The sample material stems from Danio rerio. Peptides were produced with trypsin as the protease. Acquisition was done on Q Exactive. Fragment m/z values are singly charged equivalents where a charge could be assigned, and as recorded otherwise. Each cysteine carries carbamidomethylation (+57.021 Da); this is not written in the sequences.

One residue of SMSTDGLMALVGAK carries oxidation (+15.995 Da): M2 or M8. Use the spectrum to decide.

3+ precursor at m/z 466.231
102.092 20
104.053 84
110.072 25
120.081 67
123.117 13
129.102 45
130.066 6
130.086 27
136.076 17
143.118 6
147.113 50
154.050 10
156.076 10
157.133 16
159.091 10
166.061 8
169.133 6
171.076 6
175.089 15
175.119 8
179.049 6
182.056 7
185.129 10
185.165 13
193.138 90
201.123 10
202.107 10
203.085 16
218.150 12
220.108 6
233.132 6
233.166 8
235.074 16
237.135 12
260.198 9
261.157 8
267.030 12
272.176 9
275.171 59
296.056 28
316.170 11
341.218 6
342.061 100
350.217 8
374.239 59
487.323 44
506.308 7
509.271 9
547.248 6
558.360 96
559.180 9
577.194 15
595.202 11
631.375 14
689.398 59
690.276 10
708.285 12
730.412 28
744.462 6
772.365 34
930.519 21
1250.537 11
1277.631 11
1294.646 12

Fits M2, not M8: b2 at 235.074, y7 at 689.398 and b7 at 708.285. The site is M2, that is, SM[Oxidation]STDGLMALVGAK.

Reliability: 0.99
Fragment annotation:
y6: 558.360
imm M: 104.053
y3: 275.171
y4: 374.239
y7: 689.398
y1: 147.113
y1-H2O: 129.102
y5: 487.323
y1-NH3: 130.086
internal AL-CO: 157.133
b2: 235.074
internal MA: 203.085
internal MA-CO: 175.089
b6-H2O: 577.194
y2: 218.150
b7: 708.285
internal LMA: 316.170
b6: 595.202
internal AL: 185.129
y2-NH3: 201.123
b7-H2O: 690.276
internal ALVG: 341.218
b2-CH4SO: 171.076